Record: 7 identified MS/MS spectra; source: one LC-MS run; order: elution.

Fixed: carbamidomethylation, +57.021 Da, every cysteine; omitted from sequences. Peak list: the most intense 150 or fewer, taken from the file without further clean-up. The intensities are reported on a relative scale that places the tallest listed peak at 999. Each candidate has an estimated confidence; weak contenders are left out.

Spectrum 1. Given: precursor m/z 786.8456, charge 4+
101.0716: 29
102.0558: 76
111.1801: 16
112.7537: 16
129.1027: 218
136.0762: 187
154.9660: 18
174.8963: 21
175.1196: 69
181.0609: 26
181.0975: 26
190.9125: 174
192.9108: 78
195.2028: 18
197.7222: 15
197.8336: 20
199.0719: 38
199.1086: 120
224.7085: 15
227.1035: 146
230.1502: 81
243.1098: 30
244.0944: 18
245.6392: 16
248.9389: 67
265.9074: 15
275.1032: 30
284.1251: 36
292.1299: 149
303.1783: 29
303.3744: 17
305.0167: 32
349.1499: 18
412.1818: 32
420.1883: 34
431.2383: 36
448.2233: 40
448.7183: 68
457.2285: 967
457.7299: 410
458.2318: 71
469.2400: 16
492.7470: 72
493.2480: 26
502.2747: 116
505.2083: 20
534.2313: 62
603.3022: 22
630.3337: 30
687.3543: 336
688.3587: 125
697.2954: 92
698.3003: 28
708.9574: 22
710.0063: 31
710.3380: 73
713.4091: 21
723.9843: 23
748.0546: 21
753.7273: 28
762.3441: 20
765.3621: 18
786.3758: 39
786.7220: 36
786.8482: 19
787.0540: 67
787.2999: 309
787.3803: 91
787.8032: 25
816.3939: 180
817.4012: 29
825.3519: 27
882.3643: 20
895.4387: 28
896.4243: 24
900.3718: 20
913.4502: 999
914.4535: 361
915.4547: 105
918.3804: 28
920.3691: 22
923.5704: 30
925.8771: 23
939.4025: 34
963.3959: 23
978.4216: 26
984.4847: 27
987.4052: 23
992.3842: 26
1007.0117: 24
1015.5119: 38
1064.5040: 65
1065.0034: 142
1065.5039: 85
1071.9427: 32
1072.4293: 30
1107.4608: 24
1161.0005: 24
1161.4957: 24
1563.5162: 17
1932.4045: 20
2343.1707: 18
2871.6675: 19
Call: YQQNYQNSESGEKNEGSESAPEGQAQQR selected as M+1 (0.90)
Taxon: Homo sapiens
Measured neutral mass: 3143.353 Da (M+1 peak)
Order not fixed by the main ion series: Y1-Q2, S8-E15, G16-S19
Fragment ions: 101.0716 [Imm-Q], 102.0558 [Imm-E], 136.0762 [Imm-Y], 175.1196 [y1], 199.1086 [internal PE-CO], 227.1035 [internal PE], 243.1098 [internal QN], 244.0944 [internal NE], 275.1032 [b2-NH3], 284.1251 [internal PEG], 292.1299 [b2], 303.1783 [y2], 412.1818 [internal PEGQ], 420.1883 [b3], 431.2383 [y3], 448.2233 [y8-H2O^2+], 448.7183 [y8-NH3^2+], 457.2285 [y8^2+], 457.7299 [y8^2+ iso1], 458.2318 [y8^2+ iso2], 492.7470 [y9^2+], 493.2480 [y9^2+ iso1], 502.2747 [y4], 534.2313 [b4], 630.3337 [y5], 687.3543 [y6], 688.3587 [y6 iso1], 697.2954 [b5], 698.3003 [b5 iso1], 816.3939 [y7], 817.4012 [y7 iso1], 825.3519 [b6], 895.4387 [y8-H2O], 896.4243 [y8-NH3], 900.3718 [b15^2+], 913.4502 [y8], 914.4535 [y8 iso1], 915.4547 [y8 iso2], 920.3691 [b16-NH3^2+], 939.4025 [b7], 963.3959 [b17-H2O^2+], 984.4847 [y9]

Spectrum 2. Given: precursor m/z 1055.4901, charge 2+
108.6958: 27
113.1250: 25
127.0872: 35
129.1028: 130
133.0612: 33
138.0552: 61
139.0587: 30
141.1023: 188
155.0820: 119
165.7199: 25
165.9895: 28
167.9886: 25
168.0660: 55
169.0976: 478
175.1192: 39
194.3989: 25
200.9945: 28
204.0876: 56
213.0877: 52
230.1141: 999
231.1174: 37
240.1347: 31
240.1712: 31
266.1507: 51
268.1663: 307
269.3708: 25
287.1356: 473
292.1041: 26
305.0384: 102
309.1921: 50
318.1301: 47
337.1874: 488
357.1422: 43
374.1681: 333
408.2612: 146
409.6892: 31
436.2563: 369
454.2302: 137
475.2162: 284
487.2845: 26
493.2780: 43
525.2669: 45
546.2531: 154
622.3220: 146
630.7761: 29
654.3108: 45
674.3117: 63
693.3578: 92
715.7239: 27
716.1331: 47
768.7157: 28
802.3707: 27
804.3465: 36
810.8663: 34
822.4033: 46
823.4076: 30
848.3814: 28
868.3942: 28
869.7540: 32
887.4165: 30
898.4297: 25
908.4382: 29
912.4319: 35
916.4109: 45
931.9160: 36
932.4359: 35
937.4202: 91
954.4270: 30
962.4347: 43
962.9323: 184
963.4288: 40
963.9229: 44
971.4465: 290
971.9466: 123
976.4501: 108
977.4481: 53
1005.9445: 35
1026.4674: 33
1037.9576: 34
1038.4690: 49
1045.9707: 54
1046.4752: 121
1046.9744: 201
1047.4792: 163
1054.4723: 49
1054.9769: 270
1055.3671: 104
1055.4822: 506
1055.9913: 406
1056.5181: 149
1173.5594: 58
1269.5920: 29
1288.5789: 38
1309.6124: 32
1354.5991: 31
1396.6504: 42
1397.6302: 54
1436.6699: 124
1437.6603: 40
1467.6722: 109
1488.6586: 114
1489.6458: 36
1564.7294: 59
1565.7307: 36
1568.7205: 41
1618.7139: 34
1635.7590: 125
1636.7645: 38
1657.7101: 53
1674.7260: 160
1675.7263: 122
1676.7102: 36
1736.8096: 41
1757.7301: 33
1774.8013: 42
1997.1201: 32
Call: PAPAVGEAEDKENQQATSGPN (0.99)
Taxon: Homo sapiens
Measured neutral mass: 2108.966 Da
Order not fixed by the main ion series: P1-A2, K11-E12
Fragment ions: 127.0872 [internal GP-CO], 133.0612 [y1], 141.1023 [a2], 155.0820 [internal GP], 169.0976 [b2], 213.0877 [y2-NH3], 230.1141 [y2], 231.1174 [y2 iso1], 240.1347 [internal APA], 266.1507 [b3], 268.1663 [internal PAV], 287.1356 [y3], 309.1921 [a4], 337.1874 [b4], 357.1422 [y4-NH3], 374.1681 [y4], 408.2612 [a5], 436.2563 [b5], 454.2302 [internal PAVGE], 475.2162 [y5], 493.2780 [b6], 525.2669 [internal PAVGEA], 546.2531 [y6], 622.3220 [b7], 674.3117 [y7], 693.3578 [b8], 802.3707 [y8], 822.4033 [b9], 823.4076 [b9 iso1], 912.4319 [b18^2+], 916.4109 [y9], 937.4202 [b10], 962.4347 [y19-H2O^2+], 962.9323 [y19-NH3^2+], 963.4288 [y19-NH3^2+ iso1], 963.9229 [y19-NH3^2+ iso2], 971.4465 [y19^2+], 971.9466 [y19^2+ iso1], 1046.9744 [precursor-NH3^2+], 1047.4792 [precursor-NH3^2+ iso1], 1173.5594 [y11], 1288.5789 [y12], 1436.6699 [b14], 1488.6586 [y14], 1564.7294 [b15], 1565.7307 [b15 iso1], 1635.7590 [b16], 1636.7645 [b16 iso1], 1657.7101 [y16-NH3], 1674.7260 [y16], 1675.7263 [y16 iso1], 1736.8096 [b17]

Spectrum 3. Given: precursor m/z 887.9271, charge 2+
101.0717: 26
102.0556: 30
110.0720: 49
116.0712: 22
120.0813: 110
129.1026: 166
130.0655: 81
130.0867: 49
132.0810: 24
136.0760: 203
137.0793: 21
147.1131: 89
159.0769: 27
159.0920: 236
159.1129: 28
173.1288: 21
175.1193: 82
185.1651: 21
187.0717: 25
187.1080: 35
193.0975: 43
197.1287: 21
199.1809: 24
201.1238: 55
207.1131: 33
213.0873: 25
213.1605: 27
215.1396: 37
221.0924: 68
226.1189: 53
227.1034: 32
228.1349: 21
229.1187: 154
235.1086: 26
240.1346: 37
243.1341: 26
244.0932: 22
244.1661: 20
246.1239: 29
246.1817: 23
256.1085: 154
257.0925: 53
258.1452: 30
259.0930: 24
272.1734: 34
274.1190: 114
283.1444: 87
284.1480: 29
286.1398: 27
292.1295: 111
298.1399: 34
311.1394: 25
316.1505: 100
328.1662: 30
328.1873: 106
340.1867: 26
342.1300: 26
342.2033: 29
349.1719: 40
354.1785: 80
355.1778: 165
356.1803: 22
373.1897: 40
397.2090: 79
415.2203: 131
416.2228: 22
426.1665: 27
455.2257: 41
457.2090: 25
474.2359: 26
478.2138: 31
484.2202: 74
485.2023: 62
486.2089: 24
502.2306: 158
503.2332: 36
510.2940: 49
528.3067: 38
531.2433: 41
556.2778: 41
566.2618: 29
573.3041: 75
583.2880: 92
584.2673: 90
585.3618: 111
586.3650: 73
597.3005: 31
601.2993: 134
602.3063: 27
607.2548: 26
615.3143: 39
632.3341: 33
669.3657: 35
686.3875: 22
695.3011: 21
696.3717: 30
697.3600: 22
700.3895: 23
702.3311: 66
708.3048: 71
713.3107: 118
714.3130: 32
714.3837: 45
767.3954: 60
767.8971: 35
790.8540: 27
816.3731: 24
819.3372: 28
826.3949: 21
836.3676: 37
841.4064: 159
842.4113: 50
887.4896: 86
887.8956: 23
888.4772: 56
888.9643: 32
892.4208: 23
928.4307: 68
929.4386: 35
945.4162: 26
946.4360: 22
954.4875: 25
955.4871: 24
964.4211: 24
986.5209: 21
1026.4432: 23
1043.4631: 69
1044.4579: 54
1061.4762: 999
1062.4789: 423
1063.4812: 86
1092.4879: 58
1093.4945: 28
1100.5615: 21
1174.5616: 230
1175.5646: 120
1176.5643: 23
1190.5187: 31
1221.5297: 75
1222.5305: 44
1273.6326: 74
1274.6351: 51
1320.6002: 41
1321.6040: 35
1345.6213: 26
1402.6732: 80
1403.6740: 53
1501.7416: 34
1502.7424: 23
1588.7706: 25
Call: WSVEVIPQQTEEKSD (0.99)
Taxon: Homo sapiens
Measured neutral mass: 1773.840 Da
Order not fixed by the main ion series: K13-D15
Fragment ions: 101.0717 [Imm-Q], 102.0556 [Imm-E], 159.0920 [Imm-W], 159.1129 [internal SV-CO], 185.1651 [internal VI-CO], 187.1080 [internal SV], 201.1238 [internal VE-CO], 213.1605 [internal VI], 226.1189 [internal PQ], 229.1187 [internal VE], 240.1346 [internal EK-H2O], 246.1239 [a2], 256.1085 [b2-H2O], 258.1452 [internal EK], 259.0930 [internal EE], 274.1190 [b2], 298.1399 [internal SVE-H2O], 316.1505 [internal SVE], 328.1873 [internal VEV], 342.2033 [internal EVI], 349.1719 [y3], 354.1785 [internal PQQ], 355.1778 [b3-H2O], 356.1803 [b3-H2O iso1], 373.1897 [b3], 415.2203 [internal SVEV], 416.2228 [internal SVEV iso1], 455.2257 [internal PQQT], 474.2359 [a4], 478.2138 [y4], 484.2202 [b4-H2O], 502.2306 [b4], 503.2332 [b4 iso1], 531.2433 [y9^2+], 573.3041 [a5], 583.2880 [b5-H2O], 584.2673 [internal PQQTE], 601.2993 [b5], 602.3063 [b5 iso1], 607.2548 [y5], 686.3875 [a6], 696.3717 [b6-H2O], 708.3048 [y6], 713.3107 [internal PQQTEE], 714.3130 [internal PQQTEE iso1], 714.3837 [b6], 819.3372 [y7-NH3], 836.3676 [y7], 964.4211 [y8], 1043.4631 [y9-H2O], 1044.4579 [y9-H2O iso1], 1061.4762 [y9], 1062.4789 [y9 iso1], 1063.4812 [y9 iso2], 1174.5616 [y10], 1175.5646 [y10 iso1], 1176.5643 [y10 iso2], 1273.6326 [y11], 1274.6351 [y11 iso1], 1402.6732 [y12], 1403.6740 [y12 iso1], 1501.7416 [y13], 1502.7424 [y13 iso1], 1588.7706 [y14]

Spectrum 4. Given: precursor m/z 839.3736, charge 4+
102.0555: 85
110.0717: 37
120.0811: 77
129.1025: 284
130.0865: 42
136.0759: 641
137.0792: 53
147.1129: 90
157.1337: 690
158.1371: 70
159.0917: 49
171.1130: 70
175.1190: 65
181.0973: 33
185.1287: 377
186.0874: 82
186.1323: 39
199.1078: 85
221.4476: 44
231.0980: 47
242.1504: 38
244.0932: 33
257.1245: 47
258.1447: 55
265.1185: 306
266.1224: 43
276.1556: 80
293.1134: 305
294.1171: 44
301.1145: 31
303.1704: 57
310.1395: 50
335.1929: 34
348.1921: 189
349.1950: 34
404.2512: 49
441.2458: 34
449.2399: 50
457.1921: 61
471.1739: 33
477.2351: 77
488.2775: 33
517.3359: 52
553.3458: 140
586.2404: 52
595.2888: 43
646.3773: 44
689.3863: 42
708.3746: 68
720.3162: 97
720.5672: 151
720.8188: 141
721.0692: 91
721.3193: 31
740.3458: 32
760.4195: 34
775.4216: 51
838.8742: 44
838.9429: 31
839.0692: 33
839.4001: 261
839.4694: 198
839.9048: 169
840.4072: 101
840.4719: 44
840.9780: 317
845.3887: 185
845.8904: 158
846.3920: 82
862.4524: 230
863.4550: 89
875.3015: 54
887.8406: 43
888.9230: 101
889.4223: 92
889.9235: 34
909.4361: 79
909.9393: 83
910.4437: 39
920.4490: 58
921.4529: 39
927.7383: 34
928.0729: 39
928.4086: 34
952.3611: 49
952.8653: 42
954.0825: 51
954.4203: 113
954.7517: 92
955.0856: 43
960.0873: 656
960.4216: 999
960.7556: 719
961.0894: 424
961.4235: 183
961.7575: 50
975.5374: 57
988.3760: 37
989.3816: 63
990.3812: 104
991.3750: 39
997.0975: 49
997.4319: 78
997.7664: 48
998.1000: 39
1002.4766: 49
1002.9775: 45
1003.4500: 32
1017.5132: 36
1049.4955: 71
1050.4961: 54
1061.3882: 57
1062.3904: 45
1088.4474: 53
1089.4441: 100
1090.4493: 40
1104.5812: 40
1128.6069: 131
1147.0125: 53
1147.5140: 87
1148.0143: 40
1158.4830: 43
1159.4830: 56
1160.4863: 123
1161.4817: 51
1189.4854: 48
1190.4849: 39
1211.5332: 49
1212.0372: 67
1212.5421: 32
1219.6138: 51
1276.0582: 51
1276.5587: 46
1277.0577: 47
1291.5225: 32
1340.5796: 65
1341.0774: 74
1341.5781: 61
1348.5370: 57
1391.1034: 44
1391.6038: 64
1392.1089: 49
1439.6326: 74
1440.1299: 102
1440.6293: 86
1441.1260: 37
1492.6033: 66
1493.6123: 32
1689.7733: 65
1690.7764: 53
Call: AIYEPTEEECEWKPDEEDEISEELKEK (0.99)
Taxon: Homo sapiens
Measured neutral mass: 3353.465 Da
Order not fixed by the main ion series: A1-I2, C10-E11, P14-E17
Fragment ions: 102.0555 [Imm-E], 129.1025 [y1-H2O], 130.0865 [y1-NH3], 136.0759 [Imm-Y], 137.0792 [Imm-Y iso1], 147.1129 [y1], 157.1337 [a2], 158.1371 [a2 iso1], 159.0917 [Imm-W], 171.1130 [internal PT-CO], 181.0973 [internal PT-H2O], 185.1287 [b2], 186.1323 [b2 iso1], 199.1078 [internal PT], 231.0980 [internal TE], 258.1447 [y2-H2O], 265.1185 [internal YE-CO], 266.1224 [internal YE-CO iso1], 276.1556 [y2], 293.1134 [internal YE], 294.1171 [internal YE iso1], 348.1921 [b3], 349.1950 [b3 iso1], 404.2512 [y3], 449.2399 [a4], 457.1921 [internal EPTE], 471.1739 [internal PDEE], 477.2351 [b4], 488.2775 [y8^2+], 517.3359 [y4], 586.2404 [internal PTEEE], 646.3773 [y5], 775.4216 [y6], 845.3887 [y14^2+], 845.8904 [y14^2+ iso1], 846.3920 [y14^2+ iso2], 862.4524 [y7], 863.4550 [y7 iso1], 909.4361 [y15^2+], 909.9393 [y15^2+ iso1], 910.4437 [y15^2+ iso2], 927.7383 [y22^3+], 928.0729 [y22^3+ iso1], 928.4086 [y22^3+ iso2], 960.0873 [y23^3+], 960.4216 [y23^3+ iso1], 960.7556 [y23^3+ iso2], 961.0894 [y23^3+ iso3], 975.5374 [y8], 1002.4766 [y16^2+], 1002.9775 [y16^2+ iso1], 1104.5812 [y9], 1147.0125 [y18^2+], 1147.5140 [y18^2+ iso1], 1148.0143 [y18^2+ iso2], 1211.5332 [y19^2+], 1212.0372 [y19^2+ iso1], 1212.5421 [y19^2+ iso2], 1219.6138 [y10], 1276.0582 [y20^2+], 1276.5587 [y20^2+ iso1], 1277.0577 [y20^2+ iso2], 1340.5796 [y21^2+], 1341.0774 [y21^2+ iso1], 1341.5781 [y21^2+ iso2], 1391.1034 [y22^2+], 1391.6038 [y22^2+ iso1], 1392.1089 [y22^2+ iso2], 1439.6326 [y23^2+], 1440.1299 [y23^2+ iso1], 1440.6293 [y23^2+ iso2], 1441.1260 [y23^2+ iso3], 1689.7733 [y14], 1690.7764 [y14 iso1]

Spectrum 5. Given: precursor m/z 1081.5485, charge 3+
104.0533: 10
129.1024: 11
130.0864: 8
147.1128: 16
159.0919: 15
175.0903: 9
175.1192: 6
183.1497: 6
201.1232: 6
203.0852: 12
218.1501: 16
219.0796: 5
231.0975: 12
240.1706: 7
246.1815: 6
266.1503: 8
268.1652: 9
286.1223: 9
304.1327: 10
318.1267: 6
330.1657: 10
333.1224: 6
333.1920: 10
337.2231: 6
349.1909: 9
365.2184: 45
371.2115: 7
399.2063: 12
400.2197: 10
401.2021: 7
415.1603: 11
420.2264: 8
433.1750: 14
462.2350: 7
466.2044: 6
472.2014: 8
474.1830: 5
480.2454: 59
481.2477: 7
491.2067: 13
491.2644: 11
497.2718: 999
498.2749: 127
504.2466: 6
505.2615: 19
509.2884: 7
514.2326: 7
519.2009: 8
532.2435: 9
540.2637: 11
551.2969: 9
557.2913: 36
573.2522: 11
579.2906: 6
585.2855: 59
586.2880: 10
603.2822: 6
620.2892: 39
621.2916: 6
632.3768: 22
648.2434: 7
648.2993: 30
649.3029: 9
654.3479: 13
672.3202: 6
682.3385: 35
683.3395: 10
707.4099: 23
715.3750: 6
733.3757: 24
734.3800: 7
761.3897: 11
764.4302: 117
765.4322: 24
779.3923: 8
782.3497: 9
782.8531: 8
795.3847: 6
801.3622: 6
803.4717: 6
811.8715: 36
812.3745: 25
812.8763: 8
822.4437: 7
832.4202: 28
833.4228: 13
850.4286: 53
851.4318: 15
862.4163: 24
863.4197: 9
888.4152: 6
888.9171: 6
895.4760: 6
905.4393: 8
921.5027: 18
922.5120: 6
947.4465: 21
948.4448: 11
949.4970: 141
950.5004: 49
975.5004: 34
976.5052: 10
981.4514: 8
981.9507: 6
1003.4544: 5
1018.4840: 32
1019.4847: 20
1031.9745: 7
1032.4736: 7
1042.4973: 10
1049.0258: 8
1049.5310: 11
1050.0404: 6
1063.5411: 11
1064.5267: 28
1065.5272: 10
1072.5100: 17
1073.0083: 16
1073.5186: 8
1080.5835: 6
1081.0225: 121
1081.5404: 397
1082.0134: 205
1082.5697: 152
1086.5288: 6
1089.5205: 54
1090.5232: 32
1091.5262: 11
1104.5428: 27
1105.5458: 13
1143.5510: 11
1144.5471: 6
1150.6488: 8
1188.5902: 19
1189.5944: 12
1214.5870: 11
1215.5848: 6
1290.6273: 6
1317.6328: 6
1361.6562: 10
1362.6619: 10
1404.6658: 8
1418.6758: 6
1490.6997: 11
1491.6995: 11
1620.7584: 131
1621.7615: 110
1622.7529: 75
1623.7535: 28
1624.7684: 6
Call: DERKLRTFYEKRMATEVAADALGEEWK (0.90)
Taxon: Homo sapiens
Measured neutral mass: 3241.624 Da
Order not fixed by the main ion series: D1-R12, M13-A14, G23-E24
Fragment ions: 104.0533 [Imm-M], 129.1024 [y1-H2O], 130.0864 [y1-NH3], 147.1128 [y1], 159.0919 [Imm-W], 333.1920 [y2], 462.2350 [y3], 648.2993 [y5], 649.3029 [y5 iso1], 761.3897 [y6], 832.4202 [y7], 833.4228 [y7 iso1], 947.4465 [y8], 948.4448 [y8 iso1], 1018.4840 [y9], 1019.4847 [y9 iso1], 1081.5404 [precursor^3+], 1089.5205 [y10], 1090.5232 [y10 iso1], 1091.5262 [y10 iso2], 1188.5902 [y11], 1189.5944 [y11 iso1], 1214.5870 [y21-NH3^2+], 1317.6328 [y12], 1418.6758 [y13], 1620.7584 [y15], 1621.7615 [y15 iso1], 1622.7529 [y15 iso2], 1623.7535 [y15 iso3]

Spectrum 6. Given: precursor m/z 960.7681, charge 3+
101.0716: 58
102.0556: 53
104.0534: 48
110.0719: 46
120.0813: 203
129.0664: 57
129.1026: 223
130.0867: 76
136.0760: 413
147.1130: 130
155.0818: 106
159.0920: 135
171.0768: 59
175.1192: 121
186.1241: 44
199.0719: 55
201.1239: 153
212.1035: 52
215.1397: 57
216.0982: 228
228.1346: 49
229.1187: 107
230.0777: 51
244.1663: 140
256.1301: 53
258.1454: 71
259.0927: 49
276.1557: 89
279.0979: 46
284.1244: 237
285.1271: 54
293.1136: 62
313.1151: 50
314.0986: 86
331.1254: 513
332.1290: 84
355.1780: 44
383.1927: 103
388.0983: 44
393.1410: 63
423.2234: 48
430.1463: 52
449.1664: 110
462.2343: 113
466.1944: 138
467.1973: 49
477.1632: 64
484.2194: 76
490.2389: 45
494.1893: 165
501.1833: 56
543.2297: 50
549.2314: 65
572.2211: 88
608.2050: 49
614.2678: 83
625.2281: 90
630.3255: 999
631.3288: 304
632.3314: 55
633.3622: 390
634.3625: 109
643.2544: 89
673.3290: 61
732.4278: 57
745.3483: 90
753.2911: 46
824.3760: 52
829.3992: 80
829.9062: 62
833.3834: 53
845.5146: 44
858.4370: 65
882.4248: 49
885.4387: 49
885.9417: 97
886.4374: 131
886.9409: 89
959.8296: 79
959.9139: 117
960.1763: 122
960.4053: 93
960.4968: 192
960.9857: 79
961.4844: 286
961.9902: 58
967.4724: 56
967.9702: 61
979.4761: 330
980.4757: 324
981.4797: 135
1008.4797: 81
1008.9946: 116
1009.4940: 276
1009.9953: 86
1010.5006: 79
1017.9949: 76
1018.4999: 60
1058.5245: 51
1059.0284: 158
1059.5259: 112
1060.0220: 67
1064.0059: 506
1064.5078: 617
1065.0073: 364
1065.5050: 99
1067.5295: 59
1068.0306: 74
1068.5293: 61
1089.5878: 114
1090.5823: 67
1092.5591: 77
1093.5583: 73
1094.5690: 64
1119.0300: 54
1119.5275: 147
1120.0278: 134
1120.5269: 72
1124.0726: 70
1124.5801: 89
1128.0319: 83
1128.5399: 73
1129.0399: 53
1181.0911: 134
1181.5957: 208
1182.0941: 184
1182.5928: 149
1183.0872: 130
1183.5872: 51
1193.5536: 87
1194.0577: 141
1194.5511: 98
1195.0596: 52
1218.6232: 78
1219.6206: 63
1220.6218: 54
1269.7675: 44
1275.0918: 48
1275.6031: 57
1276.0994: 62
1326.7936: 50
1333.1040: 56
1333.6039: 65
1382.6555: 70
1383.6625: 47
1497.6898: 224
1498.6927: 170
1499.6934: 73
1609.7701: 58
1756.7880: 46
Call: TNDYMQPEEDWDRDLLLDPAWEK selected as M+1 (0.90)
Taxon: Homo sapiens
Measured neutral mass: 2879.282 Da (M+1 peak)
Order not fixed by the main ion series: T1-N2, P7-E9, D10-L16, P19-A20
Fragment ions: 101.0716 [Imm-Q], 102.0556 [Imm-E], 104.0534 [Imm-M], 129.1026 [y1-H2O], 130.0867 [y1-NH3], 136.0760 [Imm-Y], 147.1130 [y1], 159.0920 [Imm-W], 199.0719 [b2-NH3], 201.1239 [internal DL-CO], 216.0982 [b2], 229.1187 [internal DL], 230.0777 [internal ND], 258.1454 [y2-H2O], 259.0927 [internal EE], 276.1557 [y2], 279.0979 [internal DY], 284.1244 [internal DPA], 285.1271 [internal DPA iso1], 313.1151 [b3-H2O], 314.0986 [b3-NH3], 331.1254 [b3], 332.1290 [b3 iso1], 355.1780 [internal PAW], 393.1410 [internal NDY], 462.2343 [y3], 466.1944 [a4], 467.1973 [a4 iso1], 477.1632 [b4-NH3], 484.2194 [internal PAWE], 494.1893 [b4], 608.2050 [b5-NH3], 625.2281 [b5], 630.3255 [y5], 631.3288 [y5 iso1], 632.3314 [y5 iso2], 745.3483 [y6], 753.2911 [b6], 858.4370 [y7], 886.4374 [y14^2+], 886.9409 [y14^2+ iso1], 1064.0059 [y17^2+], 1064.5078 [y17^2+ iso1], 1065.0073 [y17^2+ iso2], 1065.5050 [y17^2+ iso3], 1119.0300 [y18-H2O^2+], 1119.5275 [y18-NH3^2+], 1120.0278 [y18-NH3^2+ iso1], 1120.5269 [y18-NH3^2+ iso2], 1128.0319 [y18^2+], 1128.5399 [y18^2+ iso1], 1129.0399 [y18^2+ iso2], 1193.5536 [y19^2+], 1194.0577 [y19^2+ iso1], 1194.5511 [y19^2+ iso2], 1195.0596 [y19^2+ iso3], 1275.0918 [y20^2+], 1275.6031 [y20^2+ iso1], 1276.0994 [y20^2+ iso2]

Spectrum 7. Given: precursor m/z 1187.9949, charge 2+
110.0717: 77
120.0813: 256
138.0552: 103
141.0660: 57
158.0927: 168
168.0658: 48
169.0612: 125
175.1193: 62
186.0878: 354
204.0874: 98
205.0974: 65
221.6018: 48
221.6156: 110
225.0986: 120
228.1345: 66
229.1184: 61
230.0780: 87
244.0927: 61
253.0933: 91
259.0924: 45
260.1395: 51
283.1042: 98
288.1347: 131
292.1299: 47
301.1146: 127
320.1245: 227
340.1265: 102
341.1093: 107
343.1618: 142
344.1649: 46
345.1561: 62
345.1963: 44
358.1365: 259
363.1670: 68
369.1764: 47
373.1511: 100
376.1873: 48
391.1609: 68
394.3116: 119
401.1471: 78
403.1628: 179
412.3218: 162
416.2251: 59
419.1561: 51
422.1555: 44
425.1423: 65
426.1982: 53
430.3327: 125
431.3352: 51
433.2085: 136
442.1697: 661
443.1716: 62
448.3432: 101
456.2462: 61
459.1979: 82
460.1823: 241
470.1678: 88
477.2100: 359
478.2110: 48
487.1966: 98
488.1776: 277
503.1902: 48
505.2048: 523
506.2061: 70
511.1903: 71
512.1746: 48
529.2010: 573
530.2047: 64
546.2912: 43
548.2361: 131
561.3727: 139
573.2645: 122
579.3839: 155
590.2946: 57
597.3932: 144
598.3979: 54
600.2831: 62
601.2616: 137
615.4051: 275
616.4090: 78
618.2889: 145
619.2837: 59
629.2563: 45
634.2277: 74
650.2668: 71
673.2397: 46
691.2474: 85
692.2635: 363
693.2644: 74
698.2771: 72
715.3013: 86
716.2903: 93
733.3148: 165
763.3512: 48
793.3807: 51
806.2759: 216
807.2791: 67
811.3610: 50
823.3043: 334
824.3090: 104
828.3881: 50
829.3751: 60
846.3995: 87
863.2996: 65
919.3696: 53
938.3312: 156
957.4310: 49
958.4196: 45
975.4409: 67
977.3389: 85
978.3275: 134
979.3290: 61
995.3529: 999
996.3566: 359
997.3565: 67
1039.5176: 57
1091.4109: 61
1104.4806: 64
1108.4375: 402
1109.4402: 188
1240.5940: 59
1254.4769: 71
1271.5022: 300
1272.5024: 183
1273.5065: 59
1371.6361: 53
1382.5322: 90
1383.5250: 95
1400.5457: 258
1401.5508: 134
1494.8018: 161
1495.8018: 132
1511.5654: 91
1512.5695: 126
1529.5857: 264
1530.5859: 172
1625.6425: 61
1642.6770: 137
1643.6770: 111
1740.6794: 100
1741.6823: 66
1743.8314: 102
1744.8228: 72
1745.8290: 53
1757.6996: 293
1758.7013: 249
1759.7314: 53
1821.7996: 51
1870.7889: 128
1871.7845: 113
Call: NADGFIDLEEYIGDMYSHDGN (0.99)
Taxon: Homo sapiens
Measured neutral mass: 2373.975 Da
Order not fixed by the main ion series: N1-A2, H18-N21
Fragment ions: 110.0717 [Imm-H], 120.0813 [Imm-F], 158.0927 [a2], 169.0612 [b2-NH3], 186.0878 [b2], 205.0974 [internal GF], 225.0986 [internal SH], 229.1184 [internal ID], 244.0927 [internal ADG], 253.0933 [internal HD], 259.0924 [internal EE], 283.1042 [b3-H2O], 301.1146 [b3], 320.1245 [internal DGF], 340.1265 [b4-H2O], 341.1093 [b4-NH3], 358.1365 [b4], 376.1873 [internal FID], 391.1609 [internal ADGF], 422.1555 [internal EEY], 425.1423 [y4-NH3], 433.2085 [internal DGFI], 442.1697 [y4], 443.1716 [y4 iso1], 477.2100 [a5], 478.2110 [a5 iso1], 487.1966 [b5-H2O], 488.1776 [b5-NH3], 503.1902 [internal YSHD], 505.2048 [b5], 506.2061 [b5 iso1], 511.1903 [y5-H2O], 512.1746 [y5-NH3], 529.2010 [y5], 530.2047 [y5 iso1], 590.2946 [a6], 600.2831 [b6-H2O], 601.2616 [b6-NH3], 618.2889 [b6], 692.2635 [y6], 693.2644 [y6 iso1], 715.3013 [b7-H2O], 716.2903 [b7-NH3], 733.3148 [b7], 806.2759 [y7-NH3], 807.2791 [y7-NH3 iso1], 823.3043 [y7], 824.3090 [y7 iso1], 828.3881 [b8-H2O], 829.3751 [b8-NH3], 846.3995 [b8], 938.3312 [y8], 957.4310 [b9-H2O], 958.4196 [b9-NH3], 975.4409 [b9], 977.3389 [y9-H2O], 978.3275 [y9-NH3], 979.3290 [y9-NH3 iso1], 995.3529 [y9], 996.3566 [y9 iso1], 997.3565 [y9 iso2], 1091.4109 [y10-NH3], 1104.4806 [b10], 1108.4375 [y10], 1109.4402 [y10 iso1], 1254.4769 [y11-NH3], 1271.5022 [y11], 1272.5024 [y11 iso1], 1273.5065 [y11 iso2], 1382.5322 [y12-H2O], 1383.5250 [y12-NH3], 1400.5457 [y12], 1401.5508 [y12 iso1], 1511.5654 [y13-H2O], 1512.5695 [y13-NH3], 1529.5857 [y13], 1530.5859 [y13 iso1], 1625.6425 [y14-NH3], 1642.6770 [y14], 1643.6770 [y14 iso1], 1740.6794 [y15-NH3], 1741.6823 [y15-NH3 iso1], 1757.6996 [y15], 1758.7013 [y15 iso1], 1870.7889 [y16], 1871.7845 [y16 iso1]

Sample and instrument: Species: Homo sapiens. The sample: material: bladder tissue; method: LC-MS/MS, Q Exactive HF. Fragmentation = HCD.